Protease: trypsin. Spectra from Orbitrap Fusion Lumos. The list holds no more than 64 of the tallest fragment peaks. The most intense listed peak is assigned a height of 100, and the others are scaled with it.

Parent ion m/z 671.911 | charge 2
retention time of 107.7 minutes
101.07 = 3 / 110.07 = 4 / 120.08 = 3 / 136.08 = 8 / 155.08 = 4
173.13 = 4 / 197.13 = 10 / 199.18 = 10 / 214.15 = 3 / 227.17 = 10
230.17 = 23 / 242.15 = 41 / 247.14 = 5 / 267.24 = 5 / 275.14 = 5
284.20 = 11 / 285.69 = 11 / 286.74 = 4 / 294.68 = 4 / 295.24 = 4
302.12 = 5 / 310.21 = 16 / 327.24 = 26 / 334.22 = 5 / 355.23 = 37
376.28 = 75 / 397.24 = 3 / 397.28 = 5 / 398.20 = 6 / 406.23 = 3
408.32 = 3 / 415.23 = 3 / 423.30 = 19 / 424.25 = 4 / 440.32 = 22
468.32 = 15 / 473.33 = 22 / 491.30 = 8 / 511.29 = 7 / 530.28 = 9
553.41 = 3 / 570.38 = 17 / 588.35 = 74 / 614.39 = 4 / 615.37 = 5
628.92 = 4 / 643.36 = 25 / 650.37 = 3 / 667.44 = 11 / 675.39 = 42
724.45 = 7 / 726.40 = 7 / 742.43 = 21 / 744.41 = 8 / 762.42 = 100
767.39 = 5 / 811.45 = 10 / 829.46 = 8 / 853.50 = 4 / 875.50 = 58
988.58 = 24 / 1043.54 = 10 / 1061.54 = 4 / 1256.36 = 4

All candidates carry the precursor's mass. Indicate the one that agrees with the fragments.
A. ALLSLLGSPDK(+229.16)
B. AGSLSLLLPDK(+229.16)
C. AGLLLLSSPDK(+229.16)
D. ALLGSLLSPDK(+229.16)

Option C.

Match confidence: 99%
Peak labels:
762.42	y5
376.28	y1
588.35	y3
875.50	y6
675.39	y4
242.15	b3
355.23	b4
327.24	a4
988.58	y7
230.17	intact tag
440.32	a5
468.32	b5
284.20	int. GLL
227.17	int. LL
199.18	int. LL-CO
491.30	y2
744.41	y5-H2O
397.28	int. GLLL
101.07	a2
214.15	a3